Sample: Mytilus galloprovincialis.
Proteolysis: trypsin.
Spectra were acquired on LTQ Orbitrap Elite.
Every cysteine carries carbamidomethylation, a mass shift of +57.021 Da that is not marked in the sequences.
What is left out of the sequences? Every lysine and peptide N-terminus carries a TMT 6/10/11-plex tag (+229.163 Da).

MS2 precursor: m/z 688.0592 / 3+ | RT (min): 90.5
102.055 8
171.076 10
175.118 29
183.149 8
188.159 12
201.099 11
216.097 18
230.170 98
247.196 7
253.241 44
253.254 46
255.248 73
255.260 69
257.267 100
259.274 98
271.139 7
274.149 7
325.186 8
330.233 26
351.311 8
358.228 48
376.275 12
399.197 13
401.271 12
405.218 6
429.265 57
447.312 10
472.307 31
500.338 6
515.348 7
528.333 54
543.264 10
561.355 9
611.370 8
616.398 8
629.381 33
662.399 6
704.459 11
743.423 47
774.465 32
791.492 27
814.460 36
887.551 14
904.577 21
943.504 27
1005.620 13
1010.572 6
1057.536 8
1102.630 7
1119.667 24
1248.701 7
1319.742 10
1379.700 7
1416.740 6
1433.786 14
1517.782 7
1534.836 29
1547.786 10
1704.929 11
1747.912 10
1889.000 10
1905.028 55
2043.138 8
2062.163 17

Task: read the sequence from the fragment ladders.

The neutral mass is 2061.156 Da for the 3+ precursor at m/z 688.0592.

y ions read from the C-terminal end; the starting point is water plus a proton (19.018):
y1 175.118: +156.100 = R
y? 704.459: +529.341 = an unread stretch
y? 791.492: +87.033 = S
y? 904.577: +113.085 = L/I
y? 1005.620: +101.043 = T
y? 1119.667: +114.047 = N
y? 1248.701: +129.034 = E
y? 1319.742: +71.041 = A
y? 1433.786: +114.044 = N
y? 1534.836: +101.050 = T
y? 1704.929: +170.093 = a gap that fits A + V, or G + L/I (order open)
Final y -> MH+: 357.23 = Q with the terminal +229.16

Start at 1.007 (a proton) and follow the b series from the N-terminus:
b1 358.228: +357.221 = Q with the terminal +229.16
b2 429.265: +71.037 = A
b3 528.333: +99.068 = V
b4 629.381: +101.048 = T
b5 743.423: +114.042 = N
b6 814.460: +71.037 = A
b7 943.504: +129.044 = E
b8 1057.536: +114.032 = N

These singly charged ions give only part of the sequence: QAVTNAENTLS<529.341>R. I and L are not distinguished.

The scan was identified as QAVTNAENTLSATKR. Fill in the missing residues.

ATK[+229.1629] weighs 529.343, for the gap of 529.341.
Its calculated mass is 2061.158 Da, and the precursor gives 2061.156.

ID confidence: confident, 99%
Peak identities:
  102.055 E immonium
  175.118 y1
  216.097 internal-TN
  230.170 tag ion
  330.233 a1
  358.228 b1
  401.271 a2
  429.265 b2
  500.338 a3
  515.348 y2-NH3
  528.333 b3
  611.370 b4-H2O
  616.398 y3-NH3
  629.381 b4
  704.459 y4
  743.423 b5
  774.465 y5-NH3
  791.492 y5
  814.460 b6
  887.551 y6-NH3
  904.577 y6
  943.504 b7
  1005.620 y7
  1057.536 b8
  1102.630 y8-NH3
  1119.667 y8
  1248.701 y9
  1319.742 y10
  1433.786 y11
  1534.836 y12
  1704.929 y14
  2062.163 precursor